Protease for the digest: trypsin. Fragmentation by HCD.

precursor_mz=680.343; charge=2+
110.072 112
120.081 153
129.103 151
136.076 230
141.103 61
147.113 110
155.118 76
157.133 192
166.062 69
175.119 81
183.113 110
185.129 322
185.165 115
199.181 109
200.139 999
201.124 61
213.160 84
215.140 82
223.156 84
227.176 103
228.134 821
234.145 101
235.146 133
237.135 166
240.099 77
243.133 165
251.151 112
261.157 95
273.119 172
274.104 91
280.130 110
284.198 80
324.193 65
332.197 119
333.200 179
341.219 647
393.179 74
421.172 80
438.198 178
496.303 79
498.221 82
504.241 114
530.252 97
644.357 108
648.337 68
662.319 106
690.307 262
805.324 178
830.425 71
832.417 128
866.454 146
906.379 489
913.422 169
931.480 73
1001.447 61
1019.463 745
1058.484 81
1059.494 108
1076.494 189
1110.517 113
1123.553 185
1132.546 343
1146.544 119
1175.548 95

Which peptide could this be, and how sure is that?
- NLILTDGENENK, 0.99

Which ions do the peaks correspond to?
y1-H2O 129.103
y1 147.113
internal LI-CO 199.181
a2 200.139
internal LT 215.140
internal LI 227.176
b2 228.134
y2 261.157
internal TDG 274.104
b3-NH3 324.193
b3 341.219
y4 504.241
y6 690.307
y8 906.379
y9-H2O 1001.447
y9 1019.463
y10 1132.546